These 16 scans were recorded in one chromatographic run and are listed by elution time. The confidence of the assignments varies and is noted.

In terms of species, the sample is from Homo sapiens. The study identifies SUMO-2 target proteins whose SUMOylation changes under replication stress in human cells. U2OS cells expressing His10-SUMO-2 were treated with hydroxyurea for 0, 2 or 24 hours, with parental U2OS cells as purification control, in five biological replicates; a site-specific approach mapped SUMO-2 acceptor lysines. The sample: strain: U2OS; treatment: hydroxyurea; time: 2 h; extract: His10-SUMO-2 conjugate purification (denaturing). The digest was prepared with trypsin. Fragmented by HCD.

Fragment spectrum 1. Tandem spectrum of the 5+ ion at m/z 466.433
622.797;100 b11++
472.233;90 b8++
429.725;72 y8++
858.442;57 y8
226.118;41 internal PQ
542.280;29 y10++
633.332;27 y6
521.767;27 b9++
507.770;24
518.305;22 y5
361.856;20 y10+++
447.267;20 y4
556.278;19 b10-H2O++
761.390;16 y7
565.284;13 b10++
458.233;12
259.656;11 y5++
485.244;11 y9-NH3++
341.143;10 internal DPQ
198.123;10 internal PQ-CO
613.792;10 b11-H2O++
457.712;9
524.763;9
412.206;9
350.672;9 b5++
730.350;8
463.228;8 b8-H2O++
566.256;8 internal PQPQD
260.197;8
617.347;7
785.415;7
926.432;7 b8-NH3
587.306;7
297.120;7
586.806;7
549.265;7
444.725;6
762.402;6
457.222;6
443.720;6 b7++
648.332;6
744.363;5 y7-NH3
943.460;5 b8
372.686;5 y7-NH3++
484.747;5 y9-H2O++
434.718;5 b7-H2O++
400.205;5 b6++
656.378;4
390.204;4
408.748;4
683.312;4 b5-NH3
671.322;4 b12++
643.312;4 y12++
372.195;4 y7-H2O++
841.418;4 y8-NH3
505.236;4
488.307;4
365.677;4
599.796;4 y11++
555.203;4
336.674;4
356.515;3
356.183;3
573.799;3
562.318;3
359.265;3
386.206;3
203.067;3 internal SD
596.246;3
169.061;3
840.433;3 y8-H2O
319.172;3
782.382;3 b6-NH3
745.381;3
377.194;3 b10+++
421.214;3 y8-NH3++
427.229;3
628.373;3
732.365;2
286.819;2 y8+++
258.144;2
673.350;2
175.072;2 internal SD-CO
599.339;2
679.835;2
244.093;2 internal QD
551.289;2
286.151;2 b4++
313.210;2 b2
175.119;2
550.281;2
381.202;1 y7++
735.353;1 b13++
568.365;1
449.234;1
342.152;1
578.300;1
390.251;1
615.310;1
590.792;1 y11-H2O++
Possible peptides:
1) RREEEVSGVSDPQPQDAGSRK picked at isotope +1 0.90

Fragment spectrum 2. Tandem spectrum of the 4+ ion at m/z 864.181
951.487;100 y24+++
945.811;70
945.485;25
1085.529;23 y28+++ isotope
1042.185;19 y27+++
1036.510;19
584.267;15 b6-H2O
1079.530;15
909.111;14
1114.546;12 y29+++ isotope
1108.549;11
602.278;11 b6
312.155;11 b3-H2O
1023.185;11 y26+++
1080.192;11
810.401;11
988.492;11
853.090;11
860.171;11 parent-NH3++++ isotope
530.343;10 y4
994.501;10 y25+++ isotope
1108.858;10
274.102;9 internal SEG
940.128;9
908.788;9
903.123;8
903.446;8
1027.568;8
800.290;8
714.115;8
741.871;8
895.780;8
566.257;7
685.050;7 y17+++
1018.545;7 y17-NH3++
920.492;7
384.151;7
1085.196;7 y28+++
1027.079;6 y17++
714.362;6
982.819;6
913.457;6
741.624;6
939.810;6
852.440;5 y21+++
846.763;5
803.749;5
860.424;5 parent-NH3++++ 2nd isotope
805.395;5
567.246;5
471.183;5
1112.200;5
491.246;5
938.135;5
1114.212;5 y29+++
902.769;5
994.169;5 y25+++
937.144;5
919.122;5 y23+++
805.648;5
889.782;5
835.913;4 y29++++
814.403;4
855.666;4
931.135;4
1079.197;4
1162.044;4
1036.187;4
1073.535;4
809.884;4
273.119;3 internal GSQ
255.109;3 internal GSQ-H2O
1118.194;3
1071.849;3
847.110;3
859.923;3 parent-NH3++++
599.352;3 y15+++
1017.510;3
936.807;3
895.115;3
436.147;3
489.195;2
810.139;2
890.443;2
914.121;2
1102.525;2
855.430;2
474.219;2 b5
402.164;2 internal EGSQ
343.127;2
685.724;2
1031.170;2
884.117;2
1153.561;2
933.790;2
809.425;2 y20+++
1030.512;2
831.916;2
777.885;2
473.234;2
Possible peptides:
1) LSEGSQPAEEEEDQETPSRNLRVRADRNLK 0.90

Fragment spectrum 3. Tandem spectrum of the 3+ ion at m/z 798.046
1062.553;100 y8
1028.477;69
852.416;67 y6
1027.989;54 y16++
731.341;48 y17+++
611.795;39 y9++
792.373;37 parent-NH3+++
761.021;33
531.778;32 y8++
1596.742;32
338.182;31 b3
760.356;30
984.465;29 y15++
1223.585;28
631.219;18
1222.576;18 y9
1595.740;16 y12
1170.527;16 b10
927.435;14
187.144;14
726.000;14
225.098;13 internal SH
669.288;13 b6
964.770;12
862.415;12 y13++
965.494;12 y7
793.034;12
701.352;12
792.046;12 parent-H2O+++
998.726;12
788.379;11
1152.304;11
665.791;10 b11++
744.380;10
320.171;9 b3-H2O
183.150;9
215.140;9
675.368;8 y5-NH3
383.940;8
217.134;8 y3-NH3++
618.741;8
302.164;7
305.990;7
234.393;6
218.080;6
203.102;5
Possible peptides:
1) LSHSDEKPFEC[+57.0215]PIC[+57.0215]NQRFK 0.90

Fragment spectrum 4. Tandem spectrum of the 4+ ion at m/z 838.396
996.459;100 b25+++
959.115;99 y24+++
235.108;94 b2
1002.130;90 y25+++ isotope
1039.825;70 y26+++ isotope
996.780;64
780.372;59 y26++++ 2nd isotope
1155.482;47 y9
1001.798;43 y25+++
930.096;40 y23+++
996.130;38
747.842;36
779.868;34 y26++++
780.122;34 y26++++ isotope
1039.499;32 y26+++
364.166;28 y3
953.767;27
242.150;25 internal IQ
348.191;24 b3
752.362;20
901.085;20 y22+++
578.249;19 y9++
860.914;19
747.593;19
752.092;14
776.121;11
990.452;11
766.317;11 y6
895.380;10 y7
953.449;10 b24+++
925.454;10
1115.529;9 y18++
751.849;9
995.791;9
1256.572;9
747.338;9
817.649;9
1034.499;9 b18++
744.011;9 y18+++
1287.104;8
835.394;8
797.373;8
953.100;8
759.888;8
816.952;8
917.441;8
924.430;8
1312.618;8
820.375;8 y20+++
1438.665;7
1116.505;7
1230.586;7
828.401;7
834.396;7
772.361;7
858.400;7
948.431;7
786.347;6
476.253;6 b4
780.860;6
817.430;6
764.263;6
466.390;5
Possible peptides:
1) SFIQSSELTQHQRTHTGEKPYEC[+57.0215]LEC[+57.0215]GK 0.90

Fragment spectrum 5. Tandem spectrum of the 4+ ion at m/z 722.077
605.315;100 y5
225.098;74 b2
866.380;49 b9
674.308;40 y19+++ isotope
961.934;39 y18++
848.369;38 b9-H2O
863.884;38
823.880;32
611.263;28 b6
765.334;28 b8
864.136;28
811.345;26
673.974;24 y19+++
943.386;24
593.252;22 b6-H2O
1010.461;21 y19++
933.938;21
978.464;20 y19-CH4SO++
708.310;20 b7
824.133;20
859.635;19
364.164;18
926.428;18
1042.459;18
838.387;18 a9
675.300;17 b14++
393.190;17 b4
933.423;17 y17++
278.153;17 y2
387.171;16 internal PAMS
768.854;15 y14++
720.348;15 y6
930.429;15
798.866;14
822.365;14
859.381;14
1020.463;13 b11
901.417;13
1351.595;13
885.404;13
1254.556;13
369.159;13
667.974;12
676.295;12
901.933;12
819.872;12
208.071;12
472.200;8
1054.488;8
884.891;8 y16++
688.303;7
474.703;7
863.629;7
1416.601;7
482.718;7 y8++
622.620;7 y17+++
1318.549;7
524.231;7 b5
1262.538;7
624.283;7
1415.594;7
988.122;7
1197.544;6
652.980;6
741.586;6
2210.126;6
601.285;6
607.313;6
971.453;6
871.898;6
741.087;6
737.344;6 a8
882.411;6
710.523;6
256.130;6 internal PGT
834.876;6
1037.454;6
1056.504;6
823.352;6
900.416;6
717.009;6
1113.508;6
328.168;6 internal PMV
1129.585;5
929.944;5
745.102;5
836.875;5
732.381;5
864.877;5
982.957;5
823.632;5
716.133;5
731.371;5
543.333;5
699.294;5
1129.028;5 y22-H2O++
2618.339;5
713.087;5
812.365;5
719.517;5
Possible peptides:
1) SHPAMSPGTPGPTMGRSQGSPM[+15.9949]DPMVMK 0.98

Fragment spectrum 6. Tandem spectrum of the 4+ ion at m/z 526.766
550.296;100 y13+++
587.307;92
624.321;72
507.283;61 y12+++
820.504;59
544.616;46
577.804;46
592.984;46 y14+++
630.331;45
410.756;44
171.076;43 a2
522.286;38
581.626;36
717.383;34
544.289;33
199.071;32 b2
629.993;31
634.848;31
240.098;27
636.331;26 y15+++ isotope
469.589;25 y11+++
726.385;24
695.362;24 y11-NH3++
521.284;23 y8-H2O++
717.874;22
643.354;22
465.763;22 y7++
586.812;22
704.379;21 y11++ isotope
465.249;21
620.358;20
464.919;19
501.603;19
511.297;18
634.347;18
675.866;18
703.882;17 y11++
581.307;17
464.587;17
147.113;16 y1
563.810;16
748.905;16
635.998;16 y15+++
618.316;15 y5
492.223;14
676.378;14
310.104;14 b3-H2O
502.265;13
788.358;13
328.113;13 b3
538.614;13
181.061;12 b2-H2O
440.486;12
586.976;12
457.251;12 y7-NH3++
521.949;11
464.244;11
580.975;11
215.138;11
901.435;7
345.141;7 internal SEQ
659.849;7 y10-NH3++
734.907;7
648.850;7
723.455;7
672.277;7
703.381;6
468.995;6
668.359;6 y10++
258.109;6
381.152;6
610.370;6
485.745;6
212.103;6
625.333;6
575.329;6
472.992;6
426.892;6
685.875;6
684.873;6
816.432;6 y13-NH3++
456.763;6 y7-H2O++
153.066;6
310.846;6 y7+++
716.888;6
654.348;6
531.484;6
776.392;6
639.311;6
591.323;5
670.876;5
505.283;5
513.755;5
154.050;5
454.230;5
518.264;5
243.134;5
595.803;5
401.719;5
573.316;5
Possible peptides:
1) [-17.0265]-QSEQELAYLERREREGK 0.99

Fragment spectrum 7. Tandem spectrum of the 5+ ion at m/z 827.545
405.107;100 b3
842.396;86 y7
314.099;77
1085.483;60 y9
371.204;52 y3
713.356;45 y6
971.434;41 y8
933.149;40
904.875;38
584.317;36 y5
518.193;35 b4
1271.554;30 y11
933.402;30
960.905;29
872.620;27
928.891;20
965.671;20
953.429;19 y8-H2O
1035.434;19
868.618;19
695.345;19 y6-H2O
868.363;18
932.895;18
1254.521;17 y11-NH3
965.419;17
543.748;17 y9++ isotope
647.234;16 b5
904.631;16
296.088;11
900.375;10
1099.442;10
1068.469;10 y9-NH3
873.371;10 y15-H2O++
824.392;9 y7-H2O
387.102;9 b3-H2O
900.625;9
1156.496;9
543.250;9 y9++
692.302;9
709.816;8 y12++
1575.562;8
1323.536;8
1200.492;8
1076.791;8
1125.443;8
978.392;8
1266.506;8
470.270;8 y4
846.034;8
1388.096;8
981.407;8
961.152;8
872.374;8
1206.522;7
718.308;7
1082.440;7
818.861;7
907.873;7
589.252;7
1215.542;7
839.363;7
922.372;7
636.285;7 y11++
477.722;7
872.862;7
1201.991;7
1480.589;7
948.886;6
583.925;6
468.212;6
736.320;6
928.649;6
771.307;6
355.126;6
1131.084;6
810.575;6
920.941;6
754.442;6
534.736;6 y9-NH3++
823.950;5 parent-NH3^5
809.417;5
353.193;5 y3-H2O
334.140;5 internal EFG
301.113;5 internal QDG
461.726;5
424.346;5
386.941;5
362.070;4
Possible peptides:
1) DC[+57.0215]ELENQEAHEQDGNDELKDSEEFGENEEENVHSK picked at isotope +1 0.80
2) other 0.20

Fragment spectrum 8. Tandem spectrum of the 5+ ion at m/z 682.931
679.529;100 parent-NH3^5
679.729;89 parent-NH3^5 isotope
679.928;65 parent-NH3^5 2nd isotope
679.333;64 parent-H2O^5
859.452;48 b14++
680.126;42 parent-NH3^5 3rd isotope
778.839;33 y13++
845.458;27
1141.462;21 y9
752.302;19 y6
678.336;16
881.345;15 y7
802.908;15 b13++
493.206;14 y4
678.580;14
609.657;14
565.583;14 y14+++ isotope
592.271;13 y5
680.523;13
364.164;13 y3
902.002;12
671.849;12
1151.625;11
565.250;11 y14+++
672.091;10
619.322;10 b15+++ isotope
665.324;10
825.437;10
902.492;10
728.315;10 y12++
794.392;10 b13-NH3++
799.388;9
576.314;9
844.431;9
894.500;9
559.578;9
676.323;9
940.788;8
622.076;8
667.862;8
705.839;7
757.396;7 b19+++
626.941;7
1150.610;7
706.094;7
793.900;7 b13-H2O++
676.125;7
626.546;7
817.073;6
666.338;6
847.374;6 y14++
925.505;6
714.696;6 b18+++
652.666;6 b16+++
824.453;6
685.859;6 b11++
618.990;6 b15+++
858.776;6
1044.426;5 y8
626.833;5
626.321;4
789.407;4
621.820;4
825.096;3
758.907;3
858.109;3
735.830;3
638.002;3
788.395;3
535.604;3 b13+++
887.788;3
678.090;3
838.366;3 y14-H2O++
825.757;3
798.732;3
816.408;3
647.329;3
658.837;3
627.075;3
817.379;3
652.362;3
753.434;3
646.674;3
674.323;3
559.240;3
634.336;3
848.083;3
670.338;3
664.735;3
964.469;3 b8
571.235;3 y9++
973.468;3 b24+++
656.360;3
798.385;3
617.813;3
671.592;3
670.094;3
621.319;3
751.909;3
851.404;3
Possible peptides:
1) AFC[+57.0215]RTTNLIRHFSIHTGEKPYEC[+57.0215]VEC[+57.0215]GK 0.99

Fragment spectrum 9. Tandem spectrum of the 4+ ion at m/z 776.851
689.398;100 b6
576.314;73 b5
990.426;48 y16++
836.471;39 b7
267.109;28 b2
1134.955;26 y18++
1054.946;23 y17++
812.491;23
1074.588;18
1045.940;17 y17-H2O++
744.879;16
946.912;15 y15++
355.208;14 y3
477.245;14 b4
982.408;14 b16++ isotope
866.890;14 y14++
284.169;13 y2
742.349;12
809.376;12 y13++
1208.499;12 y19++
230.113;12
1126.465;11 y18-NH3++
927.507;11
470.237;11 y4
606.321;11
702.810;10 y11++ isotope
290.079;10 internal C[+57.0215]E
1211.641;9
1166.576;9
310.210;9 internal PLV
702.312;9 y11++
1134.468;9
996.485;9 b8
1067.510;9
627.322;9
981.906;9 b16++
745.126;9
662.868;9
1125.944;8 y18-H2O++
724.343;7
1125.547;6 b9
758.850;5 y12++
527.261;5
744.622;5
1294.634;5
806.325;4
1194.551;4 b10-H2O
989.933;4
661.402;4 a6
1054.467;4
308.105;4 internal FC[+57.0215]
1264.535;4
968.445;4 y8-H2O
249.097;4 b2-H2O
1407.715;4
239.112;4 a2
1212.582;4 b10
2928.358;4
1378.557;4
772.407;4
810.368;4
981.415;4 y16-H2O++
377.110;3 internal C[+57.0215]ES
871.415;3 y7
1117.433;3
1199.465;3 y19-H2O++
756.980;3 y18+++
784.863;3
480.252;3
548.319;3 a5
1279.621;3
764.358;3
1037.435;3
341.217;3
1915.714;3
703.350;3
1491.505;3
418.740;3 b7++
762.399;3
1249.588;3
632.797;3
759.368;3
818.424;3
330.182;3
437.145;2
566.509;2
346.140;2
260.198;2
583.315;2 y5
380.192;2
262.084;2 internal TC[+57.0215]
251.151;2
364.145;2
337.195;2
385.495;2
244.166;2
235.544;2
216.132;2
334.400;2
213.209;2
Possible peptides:
1) HEPLVLFC[+57.0215]ESC[+57.0215]DTLTC[+57.0215]RDC[+57.0215]QLN[+0.9840]AHK 0.99

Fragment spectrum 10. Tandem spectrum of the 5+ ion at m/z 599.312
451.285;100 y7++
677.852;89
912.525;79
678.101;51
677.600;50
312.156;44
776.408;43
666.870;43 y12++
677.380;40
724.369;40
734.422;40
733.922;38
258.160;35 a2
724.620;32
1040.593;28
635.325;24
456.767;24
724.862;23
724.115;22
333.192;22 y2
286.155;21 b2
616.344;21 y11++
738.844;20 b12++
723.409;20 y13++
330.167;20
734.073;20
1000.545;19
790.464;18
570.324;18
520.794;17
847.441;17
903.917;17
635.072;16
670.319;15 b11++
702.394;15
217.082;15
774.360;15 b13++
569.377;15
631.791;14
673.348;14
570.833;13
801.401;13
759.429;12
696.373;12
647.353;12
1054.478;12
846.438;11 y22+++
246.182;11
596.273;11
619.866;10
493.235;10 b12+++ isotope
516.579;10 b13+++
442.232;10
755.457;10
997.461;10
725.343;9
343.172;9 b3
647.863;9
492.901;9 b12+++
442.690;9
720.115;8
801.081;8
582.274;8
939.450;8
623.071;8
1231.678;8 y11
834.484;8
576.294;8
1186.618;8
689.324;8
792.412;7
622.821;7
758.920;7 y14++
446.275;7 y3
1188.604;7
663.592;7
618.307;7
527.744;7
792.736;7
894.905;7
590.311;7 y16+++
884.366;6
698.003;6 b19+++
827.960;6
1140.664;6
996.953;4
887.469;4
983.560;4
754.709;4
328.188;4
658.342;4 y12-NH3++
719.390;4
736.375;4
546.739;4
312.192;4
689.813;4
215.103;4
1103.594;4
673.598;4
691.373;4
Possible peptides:
1) VWGLHC[+57.0215]SRLDDHALTGASDSRVILWK 0.90

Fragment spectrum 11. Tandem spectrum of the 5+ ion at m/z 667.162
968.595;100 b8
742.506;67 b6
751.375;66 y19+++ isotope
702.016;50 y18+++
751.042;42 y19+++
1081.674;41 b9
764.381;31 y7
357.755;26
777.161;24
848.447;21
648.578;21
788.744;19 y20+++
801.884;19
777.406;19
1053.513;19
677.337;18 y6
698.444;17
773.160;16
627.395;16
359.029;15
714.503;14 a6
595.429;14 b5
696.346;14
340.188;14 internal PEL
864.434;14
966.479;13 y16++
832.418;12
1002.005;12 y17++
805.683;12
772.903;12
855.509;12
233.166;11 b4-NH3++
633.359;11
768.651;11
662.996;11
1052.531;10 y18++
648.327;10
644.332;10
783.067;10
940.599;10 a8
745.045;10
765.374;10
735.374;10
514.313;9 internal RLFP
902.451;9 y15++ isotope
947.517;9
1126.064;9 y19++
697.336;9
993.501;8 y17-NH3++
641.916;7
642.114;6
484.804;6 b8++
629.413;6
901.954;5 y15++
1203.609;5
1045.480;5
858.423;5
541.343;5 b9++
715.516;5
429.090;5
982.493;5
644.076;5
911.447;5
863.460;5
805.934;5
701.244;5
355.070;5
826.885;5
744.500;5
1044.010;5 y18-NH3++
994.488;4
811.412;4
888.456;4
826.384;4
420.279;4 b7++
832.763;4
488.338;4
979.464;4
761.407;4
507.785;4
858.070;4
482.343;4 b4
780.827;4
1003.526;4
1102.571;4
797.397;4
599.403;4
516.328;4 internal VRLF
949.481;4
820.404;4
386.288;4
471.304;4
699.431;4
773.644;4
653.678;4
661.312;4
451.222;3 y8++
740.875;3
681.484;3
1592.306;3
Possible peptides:
1) LLVRLFPELFTAENLRLQYNHSGAC[+57.0215]NKK 0.90

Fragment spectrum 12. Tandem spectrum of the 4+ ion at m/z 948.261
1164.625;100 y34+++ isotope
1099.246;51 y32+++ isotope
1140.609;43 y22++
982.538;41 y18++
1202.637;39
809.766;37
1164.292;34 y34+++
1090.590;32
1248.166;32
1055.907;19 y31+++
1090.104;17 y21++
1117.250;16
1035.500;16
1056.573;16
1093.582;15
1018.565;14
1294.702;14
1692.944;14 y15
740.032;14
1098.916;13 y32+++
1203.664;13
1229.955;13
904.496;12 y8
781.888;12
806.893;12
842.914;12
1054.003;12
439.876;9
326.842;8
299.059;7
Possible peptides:
1) IANPVEGSSGRQVTITGSAASISLAQYLINARLSSEK picked at isotope +1 0.55
2) other 0.45

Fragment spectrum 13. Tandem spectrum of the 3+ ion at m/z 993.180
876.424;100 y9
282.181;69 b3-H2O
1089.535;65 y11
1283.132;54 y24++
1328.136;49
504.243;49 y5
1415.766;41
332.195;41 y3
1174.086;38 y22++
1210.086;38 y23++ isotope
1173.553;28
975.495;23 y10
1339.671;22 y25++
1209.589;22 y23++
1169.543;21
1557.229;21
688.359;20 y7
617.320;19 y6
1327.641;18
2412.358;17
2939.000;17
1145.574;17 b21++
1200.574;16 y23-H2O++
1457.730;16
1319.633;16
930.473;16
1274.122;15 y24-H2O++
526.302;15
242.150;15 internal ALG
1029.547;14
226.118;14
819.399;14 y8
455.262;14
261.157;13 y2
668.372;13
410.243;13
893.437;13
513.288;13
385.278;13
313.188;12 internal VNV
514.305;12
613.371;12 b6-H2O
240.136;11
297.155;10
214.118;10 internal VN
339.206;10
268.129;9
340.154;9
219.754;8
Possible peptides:
1) VTVLFAGQN[+0.9840]IERSPFEVNVGMALGDANK 0.45
2) VTVLFAGQ[+0.9840]NIERSPFEVNVGMALGDANK 0.40
3) other 0.15

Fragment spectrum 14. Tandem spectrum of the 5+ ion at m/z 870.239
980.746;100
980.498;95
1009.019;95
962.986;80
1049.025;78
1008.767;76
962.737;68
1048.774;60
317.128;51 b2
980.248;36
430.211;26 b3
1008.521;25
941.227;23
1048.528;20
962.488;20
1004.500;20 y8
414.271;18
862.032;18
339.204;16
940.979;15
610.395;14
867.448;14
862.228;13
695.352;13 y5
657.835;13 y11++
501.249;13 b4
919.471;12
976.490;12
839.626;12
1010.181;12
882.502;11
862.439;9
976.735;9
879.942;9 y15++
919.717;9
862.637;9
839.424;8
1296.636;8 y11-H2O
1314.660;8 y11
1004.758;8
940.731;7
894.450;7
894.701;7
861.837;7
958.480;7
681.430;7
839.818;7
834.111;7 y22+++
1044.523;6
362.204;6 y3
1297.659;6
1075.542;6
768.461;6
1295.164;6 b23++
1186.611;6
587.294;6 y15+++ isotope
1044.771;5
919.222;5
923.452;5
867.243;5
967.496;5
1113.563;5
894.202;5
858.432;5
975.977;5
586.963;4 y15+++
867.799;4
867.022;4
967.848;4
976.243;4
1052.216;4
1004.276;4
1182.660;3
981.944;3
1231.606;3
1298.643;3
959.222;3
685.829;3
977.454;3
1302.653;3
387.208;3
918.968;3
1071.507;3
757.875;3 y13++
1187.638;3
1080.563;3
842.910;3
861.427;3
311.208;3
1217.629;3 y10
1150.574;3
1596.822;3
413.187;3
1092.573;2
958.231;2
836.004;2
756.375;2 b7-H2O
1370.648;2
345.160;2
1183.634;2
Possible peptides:
1) [+43.0058]-LC[+57.0215]LASSVMRSGDQNWVSVSRAIKPFAEPGRPPDWFSQK 0.90

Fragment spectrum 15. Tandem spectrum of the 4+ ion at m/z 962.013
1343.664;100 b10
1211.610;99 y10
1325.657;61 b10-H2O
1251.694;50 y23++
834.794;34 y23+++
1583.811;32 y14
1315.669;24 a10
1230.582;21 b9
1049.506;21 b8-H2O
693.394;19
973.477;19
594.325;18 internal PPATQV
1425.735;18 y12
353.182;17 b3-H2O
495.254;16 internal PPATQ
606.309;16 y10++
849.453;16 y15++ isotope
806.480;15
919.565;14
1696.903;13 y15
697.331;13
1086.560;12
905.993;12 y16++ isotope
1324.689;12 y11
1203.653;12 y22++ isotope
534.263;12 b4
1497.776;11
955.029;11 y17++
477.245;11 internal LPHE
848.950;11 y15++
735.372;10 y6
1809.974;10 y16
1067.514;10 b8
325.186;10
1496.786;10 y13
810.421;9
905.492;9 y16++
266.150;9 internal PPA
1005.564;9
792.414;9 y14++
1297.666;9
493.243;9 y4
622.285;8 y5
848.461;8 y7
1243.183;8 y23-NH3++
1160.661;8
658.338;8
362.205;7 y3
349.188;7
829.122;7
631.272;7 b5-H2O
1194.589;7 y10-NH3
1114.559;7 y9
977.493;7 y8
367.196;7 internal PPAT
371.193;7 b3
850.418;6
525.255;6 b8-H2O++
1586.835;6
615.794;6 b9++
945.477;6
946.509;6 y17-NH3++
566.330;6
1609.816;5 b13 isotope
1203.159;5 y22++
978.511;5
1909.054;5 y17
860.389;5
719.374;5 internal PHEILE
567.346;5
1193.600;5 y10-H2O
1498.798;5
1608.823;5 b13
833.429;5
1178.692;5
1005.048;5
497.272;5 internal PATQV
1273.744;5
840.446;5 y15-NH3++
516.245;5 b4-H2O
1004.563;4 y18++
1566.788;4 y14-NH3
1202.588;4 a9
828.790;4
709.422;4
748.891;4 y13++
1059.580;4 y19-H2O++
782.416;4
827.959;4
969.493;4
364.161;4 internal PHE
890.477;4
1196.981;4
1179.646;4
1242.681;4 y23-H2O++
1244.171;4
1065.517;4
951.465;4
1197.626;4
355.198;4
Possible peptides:
1) EQIYDVYRYLPPATQVVLISATLPHEILEMTNK 0.99

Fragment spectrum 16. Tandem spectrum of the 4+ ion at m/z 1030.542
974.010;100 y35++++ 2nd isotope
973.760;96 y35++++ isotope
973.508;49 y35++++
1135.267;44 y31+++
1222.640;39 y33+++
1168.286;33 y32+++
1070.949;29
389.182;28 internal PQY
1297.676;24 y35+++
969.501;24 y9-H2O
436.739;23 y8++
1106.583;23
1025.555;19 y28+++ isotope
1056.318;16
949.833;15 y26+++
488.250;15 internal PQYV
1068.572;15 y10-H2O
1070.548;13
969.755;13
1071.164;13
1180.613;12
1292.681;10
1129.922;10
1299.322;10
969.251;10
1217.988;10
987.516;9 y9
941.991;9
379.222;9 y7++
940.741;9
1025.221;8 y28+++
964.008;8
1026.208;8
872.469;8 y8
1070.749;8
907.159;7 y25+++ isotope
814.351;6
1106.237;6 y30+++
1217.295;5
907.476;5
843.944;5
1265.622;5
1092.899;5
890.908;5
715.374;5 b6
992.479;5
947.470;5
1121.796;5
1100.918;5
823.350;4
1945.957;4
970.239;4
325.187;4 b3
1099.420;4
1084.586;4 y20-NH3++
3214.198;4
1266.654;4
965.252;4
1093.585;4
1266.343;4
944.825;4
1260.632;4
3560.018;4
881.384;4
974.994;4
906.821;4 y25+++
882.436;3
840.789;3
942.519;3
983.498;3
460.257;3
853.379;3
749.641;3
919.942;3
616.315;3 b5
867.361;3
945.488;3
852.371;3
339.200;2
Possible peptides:
1) NLPQYVSNELLEEAFSVFGQVERAVVIVDDRGRPSGK picked at isotope +1 0.85
2) other 0.15